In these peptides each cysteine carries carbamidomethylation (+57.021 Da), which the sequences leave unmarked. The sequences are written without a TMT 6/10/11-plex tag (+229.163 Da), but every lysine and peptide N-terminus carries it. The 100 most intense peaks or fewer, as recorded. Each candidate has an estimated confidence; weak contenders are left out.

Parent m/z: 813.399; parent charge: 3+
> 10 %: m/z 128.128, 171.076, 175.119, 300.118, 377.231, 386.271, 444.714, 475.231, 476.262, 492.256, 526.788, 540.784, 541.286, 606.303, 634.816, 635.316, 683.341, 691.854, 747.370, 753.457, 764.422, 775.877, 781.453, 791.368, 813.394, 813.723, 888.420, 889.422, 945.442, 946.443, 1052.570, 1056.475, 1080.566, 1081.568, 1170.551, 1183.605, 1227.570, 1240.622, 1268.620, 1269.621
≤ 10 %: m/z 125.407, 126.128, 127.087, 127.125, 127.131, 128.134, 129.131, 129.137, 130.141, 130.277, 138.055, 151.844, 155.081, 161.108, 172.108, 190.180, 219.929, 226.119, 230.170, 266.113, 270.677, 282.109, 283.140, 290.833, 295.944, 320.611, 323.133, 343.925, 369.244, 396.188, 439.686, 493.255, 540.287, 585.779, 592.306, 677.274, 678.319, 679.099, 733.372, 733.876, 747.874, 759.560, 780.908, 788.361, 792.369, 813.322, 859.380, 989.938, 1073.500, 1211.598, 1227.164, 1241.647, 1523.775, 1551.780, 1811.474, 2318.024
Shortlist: {"RGPP[Oxidation]GAP[Oxidation]GEMGPQGPP[Oxidation]GEP[Oxidation]GFR": 0.70}
Measured neutral mass: 2437.175 Da
Labelled peaks:
y1: 175.119
y4: 492.256
y6: 678.319
y7: 791.368
y7(2+): 396.188
y8: 888.420
y8(2+): 444.714
y9: 945.442
y10: 1073.500
y11: 1170.551
y11(2+): 585.779
y12: 1227.570
b1: 386.271
b3(2+): 270.677
b6: 781.453
b8(2+): 476.262
b9: 1080.566
b9(2+): 540.784
b10: 1211.598
b10(2+): 606.303
b11: 1268.620
b11(2+): 634.816
b12(2+): 683.341
b13(2+): 747.370
b14(2+): 775.877
y4-NH3: 475.231
y10-NH3: 1056.475
y20-NH3(2+): 989.938
b6-NH3: 764.422
a6: 753.457
a9: 1052.570
a10: 1183.605
a11: 1240.622
parent(3+): 813.394
internal GP-CO: 127.087
internal GP: 155.081
internal P[Oxidation]G: 171.076
internal PQ: 226.119
internal P[Oxidation]GE-H2O: 282.109
internal GPQ: 283.140
internal P[Oxidation]GE: 300.118
intact tag: 230.170
reporter: 126.128
reporter: 127.125
reporter: 127.131
reporter: 128.128
reporter: 128.134
reporter: 129.131
reporter: 129.137
reporter: 130.141
y4 iso1: 493.255
b9(2+) iso1: 541.286
b11(2+) iso1: 635.316
b13(2+) iso1: 747.874
y7 iso1: 792.369
parent(3+) iso1: 813.723
y8 iso1: 889.422
y9 iso1: 946.443
b9 iso1: 1081.568
b11 iso1: 1269.621

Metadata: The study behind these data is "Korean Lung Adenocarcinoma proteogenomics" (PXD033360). Organism: Homo sapiens. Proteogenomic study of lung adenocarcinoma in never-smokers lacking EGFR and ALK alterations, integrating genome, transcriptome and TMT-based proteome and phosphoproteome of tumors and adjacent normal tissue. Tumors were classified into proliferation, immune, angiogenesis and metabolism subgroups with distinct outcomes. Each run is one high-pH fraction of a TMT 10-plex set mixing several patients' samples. Recorded for this sample: material: lung tissue; clinical group: never-smoker lung adenocarcinoma without EGFR or ALK alteration; extract: tryptic peptides, high-pH reversed-phase fraction, global proteome; fraction: 17. The digesting enzyme was trypsin. Mass spectrometer: Q Exactive. Fragmentation method: HCD.